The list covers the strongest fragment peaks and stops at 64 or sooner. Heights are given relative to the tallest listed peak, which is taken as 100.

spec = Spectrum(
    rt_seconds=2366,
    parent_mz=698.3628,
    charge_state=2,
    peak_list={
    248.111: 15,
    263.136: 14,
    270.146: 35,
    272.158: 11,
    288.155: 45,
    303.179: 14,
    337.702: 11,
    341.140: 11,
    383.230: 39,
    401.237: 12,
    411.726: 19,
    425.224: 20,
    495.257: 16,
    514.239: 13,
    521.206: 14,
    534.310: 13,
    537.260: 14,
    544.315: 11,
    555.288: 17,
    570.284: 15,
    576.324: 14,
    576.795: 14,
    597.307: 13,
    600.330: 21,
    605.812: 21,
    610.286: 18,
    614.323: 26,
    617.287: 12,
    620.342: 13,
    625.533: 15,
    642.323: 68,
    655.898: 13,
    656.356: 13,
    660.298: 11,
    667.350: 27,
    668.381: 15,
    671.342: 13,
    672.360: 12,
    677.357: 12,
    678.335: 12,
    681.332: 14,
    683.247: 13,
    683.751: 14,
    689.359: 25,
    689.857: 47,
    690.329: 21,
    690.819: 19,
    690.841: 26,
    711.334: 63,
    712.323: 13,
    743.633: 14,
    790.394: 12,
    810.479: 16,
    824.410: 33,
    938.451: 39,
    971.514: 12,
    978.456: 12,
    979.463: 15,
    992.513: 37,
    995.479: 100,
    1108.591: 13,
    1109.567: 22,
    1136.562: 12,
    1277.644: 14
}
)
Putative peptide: SVTIGNLTDAYNK
Reliability: 99%
Not ruled out: none close
Modified residues: none | Elemental formula: C60H98N16O22 | Calculated mass: 1394.7042 Da | Precursor neutral mass: 1394.711 Da
Peaks accounted for: 270.146 b(3)-18; 272.158 internal TIG; 288.155 b(3); 383.230 b(4)-18; 401.237 b(4); 495.257 y(4); 610.286 y(5); 689.359 p-18^2+; 689.857 p-17^2+; 711.334 y(6); 824.410 y(7); 938.451 y(8); 978.456 y(9)-17; 995.479 y(9)

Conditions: Sample source (organism): Phocaeicola dorei CL02T00C15. The study asks how Bacteroides species change Clostridioides difficile toxin expression in mixed biofilms. Proteomics compares Phocaeicola (Bacteroides) dorei biofilms grown alone with biofilms co-cultured with C. difficile, three biological replicates each. The sample: strain: CL02T00C15; medium: SAB+ broth. Peptides were generated by digestion with trypsin. The peptides were measured on timsTOF Pro.